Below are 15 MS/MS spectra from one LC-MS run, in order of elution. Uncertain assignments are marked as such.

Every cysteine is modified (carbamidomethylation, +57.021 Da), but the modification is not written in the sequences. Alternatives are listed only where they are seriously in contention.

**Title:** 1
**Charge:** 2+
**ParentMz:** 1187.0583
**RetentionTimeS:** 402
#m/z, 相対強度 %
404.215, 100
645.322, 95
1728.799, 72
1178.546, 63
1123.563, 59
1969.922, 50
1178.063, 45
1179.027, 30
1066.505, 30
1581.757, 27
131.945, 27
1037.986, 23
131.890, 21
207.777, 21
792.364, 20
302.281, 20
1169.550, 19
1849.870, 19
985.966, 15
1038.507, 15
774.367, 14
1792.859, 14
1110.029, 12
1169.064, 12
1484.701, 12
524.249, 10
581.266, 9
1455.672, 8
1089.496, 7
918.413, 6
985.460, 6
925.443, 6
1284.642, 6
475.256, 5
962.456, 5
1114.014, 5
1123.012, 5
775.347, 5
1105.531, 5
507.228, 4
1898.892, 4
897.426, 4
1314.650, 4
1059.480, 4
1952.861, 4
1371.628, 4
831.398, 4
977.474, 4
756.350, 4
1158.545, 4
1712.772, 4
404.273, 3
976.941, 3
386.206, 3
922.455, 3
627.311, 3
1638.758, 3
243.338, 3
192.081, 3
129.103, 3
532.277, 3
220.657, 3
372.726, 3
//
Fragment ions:
y4 404.215
y5 475.256
y6 532.277
y7 645.322
y8 774.367
y9 831.398
y10 918.413
y12 1089.496
y14 1314.650
y15 1371.628
y16 1484.701
y17 1581.757
y18 1638.758
y20 1792.859
y21 1849.870
y21++ 925.443
y23++ 1037.986
y24++ 1066.505
y25++ 1110.029
y26++ 1158.545
b6 524.249
b7 581.266
b10 792.364
b13 1059.480
b15 1284.642
b17 1455.672
b20 1728.799
b22 1898.892
b23 1969.922
b23++ 985.460
b26++ 1114.014
y1-H2O 129.103
y4-H2O 386.206
y7-H2O 627.311
y8-H2O 756.350
b6-NH3 507.228
b10-NH3 775.347
b23-NH3 1952.861
b23-NH3++ 976.941
parent-H2O++ 1178.063
parent-NH3++ 1178.546
Candidates, best first:
  GPSGPQGPGGPP[Oxidation]GPKGNSGEP[Oxidation]GAP[Oxidation]GSK (prob. 0.75)

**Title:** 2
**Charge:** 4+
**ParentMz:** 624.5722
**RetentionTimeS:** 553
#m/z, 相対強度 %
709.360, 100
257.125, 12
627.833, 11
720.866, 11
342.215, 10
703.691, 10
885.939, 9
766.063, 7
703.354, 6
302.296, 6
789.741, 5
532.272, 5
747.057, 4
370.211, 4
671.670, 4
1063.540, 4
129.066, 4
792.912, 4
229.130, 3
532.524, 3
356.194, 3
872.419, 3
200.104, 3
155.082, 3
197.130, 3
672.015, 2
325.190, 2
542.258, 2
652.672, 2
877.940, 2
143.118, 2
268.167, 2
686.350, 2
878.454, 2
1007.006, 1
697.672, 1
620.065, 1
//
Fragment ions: nothing assigned
Candidates, best first: none found

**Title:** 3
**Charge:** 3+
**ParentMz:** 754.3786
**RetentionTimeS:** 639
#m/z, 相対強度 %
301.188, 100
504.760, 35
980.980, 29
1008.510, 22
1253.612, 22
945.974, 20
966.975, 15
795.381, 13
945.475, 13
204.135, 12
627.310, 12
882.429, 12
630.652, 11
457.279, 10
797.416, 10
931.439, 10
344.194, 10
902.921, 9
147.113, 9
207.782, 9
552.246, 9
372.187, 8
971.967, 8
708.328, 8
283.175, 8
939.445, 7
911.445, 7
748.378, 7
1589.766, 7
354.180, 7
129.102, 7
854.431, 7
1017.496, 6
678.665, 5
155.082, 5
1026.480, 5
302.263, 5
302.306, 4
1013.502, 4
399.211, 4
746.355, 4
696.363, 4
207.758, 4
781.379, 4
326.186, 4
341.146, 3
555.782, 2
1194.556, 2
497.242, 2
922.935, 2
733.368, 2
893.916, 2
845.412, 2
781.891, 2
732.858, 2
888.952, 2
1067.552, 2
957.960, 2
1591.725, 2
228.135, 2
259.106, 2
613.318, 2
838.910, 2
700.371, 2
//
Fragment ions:
y1 147.113
y2 204.135
y3 301.188
y5 457.279
y8 700.371
y9 797.416
y9++ 399.211
y10 854.431
y11 911.445
y12 1008.510
y12++ 504.760
y14 1194.556
y20++ 888.952
y21++ 945.475
y23++ 1017.496
y23+++ 678.665
b3 228.135
b5 372.187
b11 939.445
b12 1067.552
b14 1253.612
b14++ 627.310
b17++ 732.858
b18++ 781.379
b20++ 845.412
b21++ 902.921
b22++ 931.439
b23++ 980.980
y1-H2O 129.102
y3-H2O 283.175
b5-H2O 354.180
b21-H2O++ 893.916
b22-NH3++ 922.935
b23-H2O++ 971.967
a5 344.194
parent-H2O+++ 748.378
int(GP) 155.082
int(GEPG) 341.146
y21++ iso1 945.974
Candidates, best first:
  GGLGSP[Oxidation]GPKGDKGEPGGPGADGVPGK (prob. 0.90)

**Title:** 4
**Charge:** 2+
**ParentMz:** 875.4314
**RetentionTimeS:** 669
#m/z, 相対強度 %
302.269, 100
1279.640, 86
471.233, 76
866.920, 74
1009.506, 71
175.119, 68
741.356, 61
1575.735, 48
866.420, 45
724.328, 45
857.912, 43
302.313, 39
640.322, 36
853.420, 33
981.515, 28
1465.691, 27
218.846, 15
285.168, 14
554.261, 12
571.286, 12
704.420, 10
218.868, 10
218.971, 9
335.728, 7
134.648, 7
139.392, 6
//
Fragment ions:
y1 175.119
y5 571.286
y7 741.356
y13 1279.640
y13++ 640.322
y15 1465.691
b3 285.168
b5 471.233
b11 1009.506
b17 1575.735
y5-NH3 554.261
y7-NH3 724.328
a11 981.515
parent-H2O++ 866.420
parent-NH3++ 866.920
Candidates, best first:
  GARGEP[Oxidation]GPTGLP[Oxidation]GPP[Oxidation]GER (prob. 0.35)

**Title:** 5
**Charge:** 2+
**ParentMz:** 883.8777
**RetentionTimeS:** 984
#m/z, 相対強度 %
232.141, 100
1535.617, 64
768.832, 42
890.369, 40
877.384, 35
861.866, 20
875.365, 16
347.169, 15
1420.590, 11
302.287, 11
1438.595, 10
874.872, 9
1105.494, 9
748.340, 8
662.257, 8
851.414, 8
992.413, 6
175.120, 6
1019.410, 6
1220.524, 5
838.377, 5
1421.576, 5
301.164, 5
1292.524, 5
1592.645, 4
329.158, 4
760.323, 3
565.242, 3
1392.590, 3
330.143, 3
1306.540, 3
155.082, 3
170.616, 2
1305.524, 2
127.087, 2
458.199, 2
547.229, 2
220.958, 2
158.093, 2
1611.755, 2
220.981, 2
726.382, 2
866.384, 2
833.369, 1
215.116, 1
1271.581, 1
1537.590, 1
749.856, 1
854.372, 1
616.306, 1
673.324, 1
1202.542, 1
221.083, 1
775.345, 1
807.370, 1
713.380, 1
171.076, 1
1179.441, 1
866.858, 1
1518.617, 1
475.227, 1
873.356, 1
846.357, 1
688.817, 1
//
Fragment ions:
y1 175.120
y2 232.141
y3 347.169
y4 475.227
y6 748.340
y7 877.384
y8 992.413
y9 1105.494
y10 1220.524
y11++ 688.817
y12++ 768.832
b4 547.229
b5 662.257
b6 775.345
b7 890.369
b8 1019.410
b9 1179.441
b10 1292.524
b11 1420.590
b12 1535.617
b13 1592.645
y1-NH3 158.093
y2-NH3 215.116
y3-H2O 329.158
y3-NH3 330.143
y4-NH3 458.199
y12-NH3++ 760.323
a11 1392.590
parent-H2O++ 874.872
parent-NH3++ 875.365
Candidates, best first:
  TECRDIDECLQN[Deamidated]GR (prob. 0.99)

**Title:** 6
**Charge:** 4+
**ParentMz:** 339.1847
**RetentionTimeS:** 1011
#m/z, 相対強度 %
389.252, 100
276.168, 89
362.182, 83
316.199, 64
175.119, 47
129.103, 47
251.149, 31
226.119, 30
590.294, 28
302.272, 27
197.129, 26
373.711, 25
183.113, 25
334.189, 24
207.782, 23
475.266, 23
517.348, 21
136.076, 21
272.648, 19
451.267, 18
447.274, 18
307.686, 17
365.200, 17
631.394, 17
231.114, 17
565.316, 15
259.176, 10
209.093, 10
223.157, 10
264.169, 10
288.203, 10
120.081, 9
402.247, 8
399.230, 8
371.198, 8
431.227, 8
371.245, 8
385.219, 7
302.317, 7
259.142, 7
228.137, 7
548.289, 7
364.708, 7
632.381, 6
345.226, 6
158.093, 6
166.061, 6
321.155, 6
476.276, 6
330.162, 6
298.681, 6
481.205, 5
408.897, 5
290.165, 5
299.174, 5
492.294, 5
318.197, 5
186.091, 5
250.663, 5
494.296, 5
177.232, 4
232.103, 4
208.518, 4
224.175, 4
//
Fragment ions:
y1 175.119
y2 276.168
y3 389.252
y4 517.348
y4++ 259.176
y5 631.394
y5++ 316.199
y6++ 373.711
y7++ 431.227
y9+++ 371.198
y10+++ 408.897
b10++ 590.294
y1-NH3 158.093
y2-NH3 259.142
y3-H2O 371.245
y4-NH3++ 250.663
y5-NH3++ 307.686
y6-H2O++ 364.708
y6-NH3++ 365.200
b3-H2O 362.182
b4-H2O 475.266
int(LH-CO) 223.157
int(LH) 251.149
int(HLDN[Deamidated]) 481.205
Candidates, best first:
  ELHLDN[Deamidated]NKLTR (prob. 0.90)
  ELHLDNN[Deamidated]KLTR (prob. 0.10)
These differ only in where the modification sits.

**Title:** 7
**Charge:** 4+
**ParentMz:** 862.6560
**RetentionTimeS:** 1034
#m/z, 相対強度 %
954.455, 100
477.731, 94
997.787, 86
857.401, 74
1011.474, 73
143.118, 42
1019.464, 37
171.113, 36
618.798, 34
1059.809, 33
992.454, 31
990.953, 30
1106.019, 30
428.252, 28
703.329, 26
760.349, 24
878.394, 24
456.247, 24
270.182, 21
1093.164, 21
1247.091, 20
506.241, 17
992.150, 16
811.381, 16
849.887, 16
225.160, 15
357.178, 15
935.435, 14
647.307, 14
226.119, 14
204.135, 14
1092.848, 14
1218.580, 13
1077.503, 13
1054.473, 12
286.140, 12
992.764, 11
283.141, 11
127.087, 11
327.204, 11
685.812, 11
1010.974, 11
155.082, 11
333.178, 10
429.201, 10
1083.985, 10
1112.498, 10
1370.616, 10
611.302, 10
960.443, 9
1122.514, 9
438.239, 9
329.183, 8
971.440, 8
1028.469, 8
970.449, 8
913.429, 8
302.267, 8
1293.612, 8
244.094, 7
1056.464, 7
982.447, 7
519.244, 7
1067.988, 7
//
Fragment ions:
y2 204.135
y3 333.178
y5 519.244
y7 703.329
y8 760.349
y9 857.401
y9++ 429.201
y10 954.455
y10++ 477.731
y11 1011.474
y11++ 506.241
y36+++ 1092.848
y12-NH3 1122.514
b24-H2O++ 1067.988
int(QGP) 283.141
Candidates, best first:
  GNSGEP[Oxidation]GAP[Oxidation]GSKGDTGAKGEP[Oxidation]GPVGVQGPPGP[Oxidation]AGEEGK (prob. 0.25)

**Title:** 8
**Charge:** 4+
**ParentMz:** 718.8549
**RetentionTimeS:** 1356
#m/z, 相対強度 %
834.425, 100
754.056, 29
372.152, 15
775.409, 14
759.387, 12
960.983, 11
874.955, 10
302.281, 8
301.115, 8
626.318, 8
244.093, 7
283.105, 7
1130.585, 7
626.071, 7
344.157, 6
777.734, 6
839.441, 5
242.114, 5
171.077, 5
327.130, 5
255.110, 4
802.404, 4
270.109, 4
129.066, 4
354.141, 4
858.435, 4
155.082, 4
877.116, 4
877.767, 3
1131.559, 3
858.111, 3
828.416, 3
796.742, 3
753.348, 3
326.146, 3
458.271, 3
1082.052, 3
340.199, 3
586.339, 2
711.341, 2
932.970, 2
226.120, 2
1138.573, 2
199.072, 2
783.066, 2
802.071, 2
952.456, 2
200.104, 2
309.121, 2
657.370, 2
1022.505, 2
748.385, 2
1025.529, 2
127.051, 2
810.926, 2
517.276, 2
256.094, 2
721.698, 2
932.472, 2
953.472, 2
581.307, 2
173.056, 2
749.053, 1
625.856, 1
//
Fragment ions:
y4 458.271
y6 586.339
y7 657.370
y13++ 625.856
y16++ 775.409
y16+++ 517.276
y17++ 810.926
y18++ 839.441
y19++ 874.955
y20++ 932.472
y21++ 960.983
y24++ 1082.052
y24+++ 721.698
y25++ 1130.585
y25+++ 754.056
y26+++ 777.734
y27+++ 796.742
y28+++ 834.425
y29+++ 858.111
y30+++ 877.116
b2 173.056
b3 244.093
b4 301.115
b5 372.152
b12 952.456
b4-H2O 283.105
b5-H2O 354.141
a5 344.157
int(AG) 129.066
int(PG) 155.082
int(P[Oxidation]G) 171.077
int(AGA) 200.104
int(GAP) 226.120
int(GAP[Oxidation]) 242.114
int(PGGK) 340.199
y20++ iso1 932.970
Candidates, best first:
  GDAGAP[Oxidation]GAPGGKGDAGAP[Oxidation]GERGPP[Oxidation]GLAGAP[Oxidation]GLR (prob. 0.40)
  GDAGAPGAP[Oxidation]GGKGDAGAP[Oxidation]GERGPP[Oxidation]GLAGAP[Oxidation]GLR (prob. 0.25)
These differ only in where the modification sits.

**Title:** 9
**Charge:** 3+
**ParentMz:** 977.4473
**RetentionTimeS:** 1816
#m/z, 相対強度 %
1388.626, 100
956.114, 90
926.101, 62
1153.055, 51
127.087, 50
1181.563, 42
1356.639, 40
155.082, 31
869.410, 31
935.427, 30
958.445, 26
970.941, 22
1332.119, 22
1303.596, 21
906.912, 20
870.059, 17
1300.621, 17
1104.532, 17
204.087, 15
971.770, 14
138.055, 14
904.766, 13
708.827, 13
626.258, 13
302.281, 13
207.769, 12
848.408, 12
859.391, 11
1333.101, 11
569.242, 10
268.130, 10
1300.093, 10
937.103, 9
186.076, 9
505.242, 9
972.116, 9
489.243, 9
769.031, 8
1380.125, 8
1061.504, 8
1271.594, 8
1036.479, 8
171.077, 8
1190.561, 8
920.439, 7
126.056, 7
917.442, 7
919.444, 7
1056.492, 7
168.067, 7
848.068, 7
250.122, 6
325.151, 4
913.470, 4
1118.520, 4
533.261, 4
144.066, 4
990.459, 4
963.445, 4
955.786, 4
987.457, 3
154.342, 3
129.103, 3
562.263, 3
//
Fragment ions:
y5 489.243
y9 859.391
y11 987.457
y15++ 708.827
y19++ 906.912
y20++ 935.427
y21++ 970.941
y24++ 1104.532
y25++ 1153.055
y26++ 1181.563
y28++ 1303.596
y29++ 1332.119
y30++ 1388.626
y31+++ 958.445
b2 155.082
b3 268.130
b4 325.151
b6 569.242
b7 626.258
b11 990.459
b12 1061.504
b13 1118.520
b23++ 1036.479
y30-CH4SO++ 1356.639
y30-NH3++ 1380.125
b3-H2O 250.122
b6-CH4SO 505.242
b7-CH4SO 562.263
b21-H2O++ 963.445
a2 127.087
parent-CH4SO+++ 956.114
parent-NH3+++ 971.770
int(P[Oxidation]G) 171.077
Candidates, best first:
  GPP[Oxidation]GPM[Oxidation]GPPGLAGPP[Oxidation]GESGREGAP[Oxidation]GAEGSP[Oxidation]GR (prob. 0.25)
  GPP[Oxidation]GP[Oxidation]MGPPGLAGPP[Oxidation]GESGREGAP[Oxidation]GAEGSP[Oxidation]GR (prob. 0.10)
These differ only in where the modification sits.

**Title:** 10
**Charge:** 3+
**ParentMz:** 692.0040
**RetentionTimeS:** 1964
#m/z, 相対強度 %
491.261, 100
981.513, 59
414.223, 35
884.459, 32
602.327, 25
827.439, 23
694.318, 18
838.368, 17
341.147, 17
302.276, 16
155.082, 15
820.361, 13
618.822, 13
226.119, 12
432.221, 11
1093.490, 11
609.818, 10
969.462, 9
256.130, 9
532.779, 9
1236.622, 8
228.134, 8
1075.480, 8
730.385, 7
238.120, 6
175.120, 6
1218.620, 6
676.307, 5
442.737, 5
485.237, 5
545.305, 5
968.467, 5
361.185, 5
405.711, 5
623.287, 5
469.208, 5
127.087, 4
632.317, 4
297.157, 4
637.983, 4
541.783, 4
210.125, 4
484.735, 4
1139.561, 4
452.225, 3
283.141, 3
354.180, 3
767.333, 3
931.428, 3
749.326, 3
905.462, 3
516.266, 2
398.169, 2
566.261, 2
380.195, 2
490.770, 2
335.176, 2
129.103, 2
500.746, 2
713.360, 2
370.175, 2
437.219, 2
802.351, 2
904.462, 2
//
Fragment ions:
y1 175.120
y3 361.185
y4 432.221
y5 545.305
y6 602.327
y7 730.385
y8 827.439
y8++ 414.223
y9 884.459
y9++ 442.737
y10 981.513
y10++ 491.261
y11++ 541.783
y13++ 618.822
b5 370.175
b10 767.333
b11 838.368
b14 1093.490
y7-NH3 713.360
y8-NH3++ 405.711
y11-H2O++ 532.779
y13-H2O 1218.620
y13-H2O++ 609.818
b10-H2O 749.326
b11-H2O 820.361
b14-H2O 1075.480
int(PG-CO) 127.087
int(PG) 155.082
int(PQ) 226.119
int(PGT-H2O) 238.120
int(PGT) 256.130
int(GPQ) 283.141
int(PAGA) 297.157
int(PGAD) 341.147
int(PGPQ) 380.195
int(PGADG) 398.169
Candidates, best first:
  GSPGADGPAGAPGTPGPQGIAGQ[Deamidated]R (prob. 0.98)

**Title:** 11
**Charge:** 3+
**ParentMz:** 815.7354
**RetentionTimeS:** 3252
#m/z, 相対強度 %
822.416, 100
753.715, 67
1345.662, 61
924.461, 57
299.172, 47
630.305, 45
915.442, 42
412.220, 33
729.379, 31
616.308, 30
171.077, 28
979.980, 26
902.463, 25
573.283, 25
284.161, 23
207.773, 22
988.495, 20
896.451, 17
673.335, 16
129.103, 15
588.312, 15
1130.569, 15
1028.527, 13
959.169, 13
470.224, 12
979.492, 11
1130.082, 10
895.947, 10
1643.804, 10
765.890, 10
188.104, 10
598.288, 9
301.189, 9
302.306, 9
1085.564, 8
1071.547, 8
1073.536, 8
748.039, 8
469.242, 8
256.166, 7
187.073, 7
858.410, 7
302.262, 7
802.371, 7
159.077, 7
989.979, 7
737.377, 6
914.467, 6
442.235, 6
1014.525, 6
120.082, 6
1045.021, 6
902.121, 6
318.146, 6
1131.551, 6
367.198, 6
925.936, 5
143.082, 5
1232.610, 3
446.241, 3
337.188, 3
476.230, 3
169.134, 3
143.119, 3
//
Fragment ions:
y4 476.230
y5 573.283
y6 630.305
y7 729.379
y8 858.410
y9 915.442
y10 1028.527
y12 1232.610
y13 1345.662
y13++ 673.335
y14++ 737.377
y16 1643.804
y16++ 822.416
y17++ 895.947
y18++ 924.461
y19++ 988.495
y20++ 1045.021
y21++ 1073.536
y22++ 1130.082
y22+++ 753.715
b2 187.073
b5 470.224
b6 598.288
b8 802.371
b15++ 765.890
y19-H2O++ 979.492
y19-NH3++ 979.980
a2 159.077
int(P[Oxidation]G-CO) 143.082
int(P[Oxidation]G) 171.077
int(P[Oxidation]GL) 284.161
int(GLQ) 299.172
int(GFP[Oxidation]) 318.146
int(VGPP[Oxidation]) 367.198
int(P[Oxidation]GLQ) 412.220
int(LQGF) 446.241
int(P[Oxidation]GLQG) 469.242
int(P[Oxidation]GLQGF) 616.308
Imm-F 120.082
y17++ iso1 896.451
Candidates, best first:
  GEP[Oxidation]GLQGFP[Oxidation]GKP[Oxidation]GFLGEVGPP[Oxidation]GMR (prob. 0.60)
  GEP[Oxidation]GLQGFP[Oxidation]GKP[Oxidation]GFLGEVGPPGM[Oxidation]R (prob. 0.10)
These differ only in where the modification sits.

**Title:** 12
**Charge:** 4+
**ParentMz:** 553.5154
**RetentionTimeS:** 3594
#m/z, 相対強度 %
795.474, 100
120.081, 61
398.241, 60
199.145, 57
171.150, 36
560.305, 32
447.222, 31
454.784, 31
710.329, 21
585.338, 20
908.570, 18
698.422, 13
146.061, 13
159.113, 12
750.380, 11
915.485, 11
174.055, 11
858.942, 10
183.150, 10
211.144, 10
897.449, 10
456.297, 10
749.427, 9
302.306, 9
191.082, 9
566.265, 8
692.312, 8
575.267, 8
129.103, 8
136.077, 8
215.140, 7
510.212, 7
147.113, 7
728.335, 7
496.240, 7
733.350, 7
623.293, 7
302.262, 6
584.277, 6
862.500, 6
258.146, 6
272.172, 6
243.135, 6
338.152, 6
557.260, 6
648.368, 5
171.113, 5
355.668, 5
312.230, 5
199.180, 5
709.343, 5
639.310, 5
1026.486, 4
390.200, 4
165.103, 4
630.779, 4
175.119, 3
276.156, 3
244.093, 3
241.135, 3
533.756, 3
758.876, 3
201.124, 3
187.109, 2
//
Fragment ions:
y1 147.113
y2 276.156
y3 390.200
y4 447.222
y5 560.305
y6 750.380
y7 897.449
y8 1026.486
b7 728.335
y1-H2O 129.103
y2-H2O 258.146
y6-NH3 733.350
b5-H2O 510.212
b6-H2O 623.293
b7-H2O 710.329
b7-H2O++ 355.668
b11-H2O++ 533.756
b12-H2O++ 584.277
Imm-F 120.081
Candidates, best first:
  EGFGHLSPTGTTEFW[Trp->Kynurenin]LGNEK (prob. 0.40)

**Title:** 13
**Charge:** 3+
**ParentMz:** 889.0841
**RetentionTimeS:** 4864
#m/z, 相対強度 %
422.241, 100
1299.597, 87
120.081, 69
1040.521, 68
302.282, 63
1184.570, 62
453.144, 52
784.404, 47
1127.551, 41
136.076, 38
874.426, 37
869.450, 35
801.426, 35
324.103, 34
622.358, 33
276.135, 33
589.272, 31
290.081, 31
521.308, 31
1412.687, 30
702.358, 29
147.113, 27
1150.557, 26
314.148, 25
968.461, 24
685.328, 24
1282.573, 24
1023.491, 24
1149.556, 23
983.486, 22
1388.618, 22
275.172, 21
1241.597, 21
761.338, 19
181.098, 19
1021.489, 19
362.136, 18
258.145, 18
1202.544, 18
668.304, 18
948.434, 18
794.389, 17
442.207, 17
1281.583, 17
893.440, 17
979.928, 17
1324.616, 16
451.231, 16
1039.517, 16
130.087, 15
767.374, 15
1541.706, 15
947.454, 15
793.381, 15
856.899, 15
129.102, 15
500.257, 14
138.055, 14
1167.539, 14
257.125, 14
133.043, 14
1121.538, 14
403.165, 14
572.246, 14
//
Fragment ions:
y1 147.113
y2 275.172
y3 422.241
y4 521.308
y5 622.358
y7 869.450
y8 983.486
y9 1040.521
y10 1127.551
y11 1184.570
y12 1299.597
y13 1412.687
y14 1541.706
b3 314.148
b4 442.207
b5 589.272
b6 702.358
b7 801.426
y1-H2O 129.102
y1-NH3 130.087
y2-NH3 258.145
y9-NH3 1023.491
y11-NH3 1167.539
y12-H2O 1281.583
y12-NH3 1282.573
b5-NH3 572.246
b6-NH3 685.328
b7-NH3 784.404
b8-NH3 947.454
int(QQ) 257.125
int(QF) 276.135
int(CE) 290.081
int(YC) 324.103
int(CEI) 403.165
int(YCE) 453.144
Imm-F 120.081
Imm-C(cam) 133.043
Imm-Y 136.076
Candidates, best first:
  ANQQFLVYCEIDGSGNGW[Trp->Kynurenin]TVFQK (prob. 0.90)

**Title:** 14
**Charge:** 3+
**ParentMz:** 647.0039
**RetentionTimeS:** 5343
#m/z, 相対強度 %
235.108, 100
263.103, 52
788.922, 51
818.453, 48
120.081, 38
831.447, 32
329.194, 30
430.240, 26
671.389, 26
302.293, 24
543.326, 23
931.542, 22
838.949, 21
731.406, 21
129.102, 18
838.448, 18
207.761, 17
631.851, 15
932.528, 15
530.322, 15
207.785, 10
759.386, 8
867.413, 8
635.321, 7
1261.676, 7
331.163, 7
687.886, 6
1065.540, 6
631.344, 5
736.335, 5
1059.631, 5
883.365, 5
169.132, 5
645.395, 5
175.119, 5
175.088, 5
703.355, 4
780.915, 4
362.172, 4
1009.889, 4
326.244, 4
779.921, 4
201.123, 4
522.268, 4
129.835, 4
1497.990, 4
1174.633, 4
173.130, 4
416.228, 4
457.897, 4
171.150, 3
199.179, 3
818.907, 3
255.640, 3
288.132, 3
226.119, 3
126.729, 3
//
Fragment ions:
y1 175.119
y3 329.194
y4 430.240
y5 543.326
y6 671.389
y7 818.453
y8 931.542
y9 1059.631
y9++ 530.322
y11 1261.676
y11++ 631.344
y12++ 687.886
y13++ 731.406
y14++ 788.922
y15++ 838.448
b2 263.103
b3 362.172
y14-H2O++ 779.921
a2 235.108
int(SL-CO) 173.130
int(SL) 201.123
int(SDK) 331.163
Imm-F 120.081
y11++ iso1 631.851
y15++ iso1 838.949
Candidates, best first:
  DFVDSLSDKIFQLTPGR via the M+1 peak (prob. 0.99)

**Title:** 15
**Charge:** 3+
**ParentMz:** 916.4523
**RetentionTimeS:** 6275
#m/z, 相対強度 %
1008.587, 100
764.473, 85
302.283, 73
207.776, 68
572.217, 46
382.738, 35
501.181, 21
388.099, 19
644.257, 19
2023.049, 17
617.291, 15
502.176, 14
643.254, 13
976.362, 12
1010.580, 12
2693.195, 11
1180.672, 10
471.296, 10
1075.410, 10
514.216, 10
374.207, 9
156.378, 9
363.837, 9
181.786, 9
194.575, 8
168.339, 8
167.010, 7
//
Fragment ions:
y5 471.296
y8 764.473
y8++ 382.738
y10 1008.587
y12 1180.672
int(PAFTAE) 617.291
Candidates, best first:
  N[Deamidated]GGPAYEM[Oxidation]PAFTAELTAPFPPVGAPVK via the M+1 peak (prob. 0.60)

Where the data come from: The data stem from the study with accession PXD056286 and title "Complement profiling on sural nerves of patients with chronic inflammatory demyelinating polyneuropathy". Sample source (organism): Homo sapiens. Recorded for this sample: material: sural nerve. Enzymatic digestion was performed using trypsin. Instrument: Q Exactive HF, HCD.